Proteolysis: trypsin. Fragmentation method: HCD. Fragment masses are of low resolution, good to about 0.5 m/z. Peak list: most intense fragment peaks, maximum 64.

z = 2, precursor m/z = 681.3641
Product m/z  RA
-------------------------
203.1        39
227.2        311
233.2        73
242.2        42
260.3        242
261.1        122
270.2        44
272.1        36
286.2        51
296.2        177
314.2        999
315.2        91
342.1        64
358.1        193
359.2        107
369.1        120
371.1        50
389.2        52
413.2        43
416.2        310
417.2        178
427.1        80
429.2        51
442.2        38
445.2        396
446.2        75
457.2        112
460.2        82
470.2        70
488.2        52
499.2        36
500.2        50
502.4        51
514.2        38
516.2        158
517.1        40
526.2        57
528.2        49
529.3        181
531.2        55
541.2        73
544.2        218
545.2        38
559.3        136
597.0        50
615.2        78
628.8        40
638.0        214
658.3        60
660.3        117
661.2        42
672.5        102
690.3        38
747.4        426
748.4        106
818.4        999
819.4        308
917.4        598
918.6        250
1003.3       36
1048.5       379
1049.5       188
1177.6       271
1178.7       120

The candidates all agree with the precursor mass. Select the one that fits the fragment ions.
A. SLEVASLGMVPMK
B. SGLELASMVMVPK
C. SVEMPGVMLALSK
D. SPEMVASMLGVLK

Selected: D, SPEMVASMLGVLK. The b and y ions that match come to 4 for A, 4 for B, 4 for C and 16 for D.

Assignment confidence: confident
Ion assignments:
ion	m/z
y2	260.3
y3	359.2
y4	416.2
y5	529.3
y6	660.3
y7	747.4
y8	818.4
y9	917.4
y10	1048.5
y11	1177.6
y12++	638.0
b3	314.2
b4	445.2
b5	544.2
b6	615.2
b10	1003.3
y2-H2O	242.2
y3-NH3	342.1
y12-H2O++	628.8
b3-H2O	296.2
b4-H2O	427.1
b5-H2O	526.2
a3	286.2
a5	516.2
parent-H2O++	672.5
b4 isotope	446.2
b5 isotope	545.2
y6 isotope	661.2
y7 isotope	748.4
y8 isotope	819.4
y9 isotope	918.6
y10 isotope	1049.5
y11 isotope	1178.7